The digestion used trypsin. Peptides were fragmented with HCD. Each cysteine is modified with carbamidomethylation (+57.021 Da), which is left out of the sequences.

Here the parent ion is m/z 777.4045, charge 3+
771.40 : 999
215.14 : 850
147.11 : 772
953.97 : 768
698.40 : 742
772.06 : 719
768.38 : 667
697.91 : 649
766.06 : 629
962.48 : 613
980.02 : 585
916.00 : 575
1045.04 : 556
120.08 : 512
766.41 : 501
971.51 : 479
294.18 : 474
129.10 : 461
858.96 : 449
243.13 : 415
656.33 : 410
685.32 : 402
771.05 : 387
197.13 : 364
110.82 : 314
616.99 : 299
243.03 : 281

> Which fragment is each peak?
y1 147.11 | y2 294.18 | y11²⁺ 697.91 | y12²⁺ 766.41 | y14²⁺ 858.96 | y15²⁺ 916.00 | y16²⁺ 980.02 | b2 243.13 | b6 685.32 | b16²⁺ 962.48 | y1-H2O 129.10 | y16-NH3²⁺ 971.51 | b16-NH3²⁺ 953.97 | a2 215.14 | precursor-H2O³⁺ 771.40 | F immonium 120.08

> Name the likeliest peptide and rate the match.
#1 ELEQNANHPHRIEIQNIFK (prob. 0.99)

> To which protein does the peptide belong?
BAG family molecular chaperone regulator 5 (Bag5, Q8CI32, Mus musculus), residues 81 to 99.

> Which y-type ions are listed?
y1, y2, y11, y12, y14, y15 and y16.

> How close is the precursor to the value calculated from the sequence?
The deviation from the calculated m/z of 777.4049 is -0.5 ppm.